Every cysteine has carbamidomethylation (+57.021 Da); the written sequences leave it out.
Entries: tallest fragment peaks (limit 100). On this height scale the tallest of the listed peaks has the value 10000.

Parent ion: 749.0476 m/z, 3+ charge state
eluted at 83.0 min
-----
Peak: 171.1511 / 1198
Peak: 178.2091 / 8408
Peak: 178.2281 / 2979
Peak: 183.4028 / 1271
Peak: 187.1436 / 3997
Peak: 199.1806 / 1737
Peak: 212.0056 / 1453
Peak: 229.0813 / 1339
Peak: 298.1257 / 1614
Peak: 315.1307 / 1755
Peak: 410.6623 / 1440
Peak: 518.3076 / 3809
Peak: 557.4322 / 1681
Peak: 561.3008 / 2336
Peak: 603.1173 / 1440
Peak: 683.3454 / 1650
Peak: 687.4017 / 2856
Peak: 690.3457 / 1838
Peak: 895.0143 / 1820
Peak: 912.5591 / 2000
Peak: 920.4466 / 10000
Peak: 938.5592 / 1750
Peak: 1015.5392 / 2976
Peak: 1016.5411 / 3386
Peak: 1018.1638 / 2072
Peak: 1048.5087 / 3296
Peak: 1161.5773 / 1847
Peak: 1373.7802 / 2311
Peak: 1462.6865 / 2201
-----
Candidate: ENALK(gg)IWDLQGSEEPVFR (90%)
Modified residues: a diglycine remnant of ubiquitin on K5; Formula: C100H153N27O32; Calculated monoisotopic mass: 2244.1175 Da; Mass error: +1.5 ppm; Bonds covered: 6 of 17; Source protein: WD repeat-containing protein 74 (WDR74, Q6RFH5); Position in protein: 152-169; Residues the ladder does not order: E1-A3, L4-I6, W7-D8, G11-E14, P15-R18
Marked peaks:
b3 315.1307
y4 518.3076
b11-NH3++ 683.3454
y8 920.4466
y9 1048.5087
y10 1161.5773
y12 1462.6865

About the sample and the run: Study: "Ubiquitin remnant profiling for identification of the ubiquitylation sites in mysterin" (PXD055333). Source species: Homo sapiens. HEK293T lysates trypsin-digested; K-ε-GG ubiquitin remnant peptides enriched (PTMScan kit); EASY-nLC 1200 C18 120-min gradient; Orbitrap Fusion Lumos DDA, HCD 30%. Sample conditions: strain: HEK293T; material: cells; genotype: mysterin wild type overexpression; extract: K-ε-GG ubiquitin remnant peptide enrichment. Protease used: trypsin. Instrument: Orbitrap Fusion Lumos, HCD.